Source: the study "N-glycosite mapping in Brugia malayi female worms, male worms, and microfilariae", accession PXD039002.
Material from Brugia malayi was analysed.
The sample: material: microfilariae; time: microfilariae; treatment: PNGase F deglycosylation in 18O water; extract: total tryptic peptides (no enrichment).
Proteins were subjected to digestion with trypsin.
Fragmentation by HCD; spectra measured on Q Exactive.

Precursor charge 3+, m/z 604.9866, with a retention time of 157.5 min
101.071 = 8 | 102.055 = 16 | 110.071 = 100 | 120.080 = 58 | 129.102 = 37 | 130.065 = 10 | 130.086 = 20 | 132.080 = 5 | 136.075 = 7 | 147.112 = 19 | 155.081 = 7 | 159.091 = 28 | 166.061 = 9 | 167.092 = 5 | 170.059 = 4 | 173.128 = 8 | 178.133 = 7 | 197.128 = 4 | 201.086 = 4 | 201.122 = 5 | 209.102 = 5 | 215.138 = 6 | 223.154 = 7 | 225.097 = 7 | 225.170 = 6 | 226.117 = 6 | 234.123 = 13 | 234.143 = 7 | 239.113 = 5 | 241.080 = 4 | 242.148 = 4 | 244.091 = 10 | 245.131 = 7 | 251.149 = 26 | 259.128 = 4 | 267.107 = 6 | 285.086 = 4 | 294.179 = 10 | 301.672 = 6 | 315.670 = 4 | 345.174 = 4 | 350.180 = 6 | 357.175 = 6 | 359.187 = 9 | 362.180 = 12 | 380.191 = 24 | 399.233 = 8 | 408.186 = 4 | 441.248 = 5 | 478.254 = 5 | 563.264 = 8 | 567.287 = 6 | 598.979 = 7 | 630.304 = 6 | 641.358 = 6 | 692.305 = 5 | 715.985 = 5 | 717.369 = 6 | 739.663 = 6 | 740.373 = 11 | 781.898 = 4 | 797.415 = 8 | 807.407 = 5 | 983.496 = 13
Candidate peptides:
  LHELHSLWDQLFFK, confident
Mods: none; Formula: C88H125N21O21; Theoretical neutral mass: 1811.9359 Da; Matched intensity: 71%; Backbone bonds with an ion: 11 of 13; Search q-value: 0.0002; Source protein: BMA-SPC-1 (Bma-spc-1, A0A0H5S2L4); Residues: 141-154; Species: Brugia malayi; Precursor neutral mass: 1811.938 Da
Fragment annotation: {"y1": 147.112, "y2": 294.179, "y3": 441.248, "y6": 797.415, "y7": 983.496, "y12++": 781.898, "y13+++": 567.287, "b2": 251.149, "b3": 380.191, "b5++": 315.670, "b6": 717.369, "b6++": 359.187, "b10++": 630.304, "y1-H2O": 129.102, "y1-NH3": 130.086, "b3-H2O": 362.180, "b6-H2O++": 350.180, "a2": 223.154, "parent-H2O+++": 598.979, "int. SL-CO": 173.128, "int. SL": 201.122, "int. HS": 225.097, "int. HE-CO": 239.113, "int. QL": 242.148, "int. DQ": 244.091, "int. HE": 267.107, "int. DQL": 357.175, "immonium Q": 101.071, "immonium E": 102.055, "immonium H": 110.071, "immonium F": 120.080, "immonium W": 159.091}